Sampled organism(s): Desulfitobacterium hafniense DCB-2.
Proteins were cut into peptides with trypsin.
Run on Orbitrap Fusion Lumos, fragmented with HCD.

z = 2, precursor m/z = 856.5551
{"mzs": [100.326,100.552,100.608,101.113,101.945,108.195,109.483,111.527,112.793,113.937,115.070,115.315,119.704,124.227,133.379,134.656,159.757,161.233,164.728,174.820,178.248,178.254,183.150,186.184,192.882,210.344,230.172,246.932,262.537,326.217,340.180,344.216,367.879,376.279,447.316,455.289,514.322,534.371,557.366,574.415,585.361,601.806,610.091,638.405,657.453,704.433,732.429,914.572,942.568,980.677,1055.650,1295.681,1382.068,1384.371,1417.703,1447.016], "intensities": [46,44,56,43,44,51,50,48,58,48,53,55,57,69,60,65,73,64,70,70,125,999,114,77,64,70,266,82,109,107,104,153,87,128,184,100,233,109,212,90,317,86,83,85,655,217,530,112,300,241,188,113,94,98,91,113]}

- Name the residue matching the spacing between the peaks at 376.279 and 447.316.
  A residue mass of 71.037, that of alanine (A), matches the observed gap of 71.037.

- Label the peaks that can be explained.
  230.172  whole tag
344.216  b2
376.279  y1
447.316  y2
514.322  b4
534.371  internal-PLLPL
557.366  a5
585.361  b5
657.453  y4
704.433  a6
732.429  b6
914.572  a8
942.568  b8
980.677  y7
1055.650  b9

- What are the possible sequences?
  - (tmt)-GGIGAFPLLPLAK(tmt) | 0.99

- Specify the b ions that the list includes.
  b2, b4, b5, b6, b8 and b9.

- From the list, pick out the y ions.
  y1, y2, y4 and y7.